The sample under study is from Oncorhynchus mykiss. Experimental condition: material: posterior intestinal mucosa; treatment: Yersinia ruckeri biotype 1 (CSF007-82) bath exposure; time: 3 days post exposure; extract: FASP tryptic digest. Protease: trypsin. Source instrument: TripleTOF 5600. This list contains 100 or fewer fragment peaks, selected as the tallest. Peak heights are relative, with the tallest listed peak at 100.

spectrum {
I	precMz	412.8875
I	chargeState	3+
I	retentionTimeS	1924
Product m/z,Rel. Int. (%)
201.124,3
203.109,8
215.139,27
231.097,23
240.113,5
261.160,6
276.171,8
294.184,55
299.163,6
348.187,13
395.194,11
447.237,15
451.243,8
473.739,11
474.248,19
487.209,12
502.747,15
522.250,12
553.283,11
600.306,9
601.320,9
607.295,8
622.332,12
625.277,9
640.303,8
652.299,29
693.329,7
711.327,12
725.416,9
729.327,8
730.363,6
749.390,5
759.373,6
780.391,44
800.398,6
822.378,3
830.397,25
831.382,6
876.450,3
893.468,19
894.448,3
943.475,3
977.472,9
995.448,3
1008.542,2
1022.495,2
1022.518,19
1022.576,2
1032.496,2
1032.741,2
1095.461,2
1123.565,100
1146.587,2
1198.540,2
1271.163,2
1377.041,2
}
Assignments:
- 294.184: y2 +FK
- 652.299: y5 +END
- 780.391: y6 +K
- 893.468: y7 +I
- 447.237: y7^2
- 1022.518: y8 +E
- 1123.565: y9 +T
- 215.139: b2 +IT
- 943.475: b8
- 276.171: y2-18
- 876.450: y7-17
- 553.283: y9-18^2
- 231.097: internal TE
Rank 1: ITEIKENDFK, confident, 98%
Theoretical neutral mass: 1235.6398 Da